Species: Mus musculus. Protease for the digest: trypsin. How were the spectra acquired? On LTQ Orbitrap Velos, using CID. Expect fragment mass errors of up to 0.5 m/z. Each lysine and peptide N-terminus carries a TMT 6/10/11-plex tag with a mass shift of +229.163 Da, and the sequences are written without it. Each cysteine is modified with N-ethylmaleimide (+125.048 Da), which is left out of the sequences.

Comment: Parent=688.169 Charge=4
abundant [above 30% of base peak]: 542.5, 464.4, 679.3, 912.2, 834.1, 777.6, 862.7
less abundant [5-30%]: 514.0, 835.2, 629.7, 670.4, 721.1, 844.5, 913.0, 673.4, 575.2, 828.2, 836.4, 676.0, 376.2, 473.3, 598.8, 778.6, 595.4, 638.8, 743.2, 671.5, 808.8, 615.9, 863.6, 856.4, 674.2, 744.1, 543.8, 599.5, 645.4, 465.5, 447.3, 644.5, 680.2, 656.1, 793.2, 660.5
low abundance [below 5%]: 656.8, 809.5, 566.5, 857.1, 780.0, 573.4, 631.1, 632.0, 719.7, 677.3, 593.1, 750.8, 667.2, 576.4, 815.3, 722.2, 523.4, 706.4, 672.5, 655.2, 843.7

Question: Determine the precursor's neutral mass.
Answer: 2748.647 Da, which is the difference m/z − 1.00728 multiplied by 4.

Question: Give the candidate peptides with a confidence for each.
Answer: ILEESLYAYEILGVPKPK
P(correct): 99%
Alternatives: none

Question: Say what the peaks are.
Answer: 376.2 is y1 | 464.4 is y4(2+) | 473.3 is y2 | 514.0 is y5(2+) | 542.5 is y6(2+) | 721.1 is b10(2+) | 777.6 is b11(2+) | 828.2 is y11-H2O(2+) | 834.1 is b12(2+) | 862.7 is b13(2+) | 912.2 is b14(2+)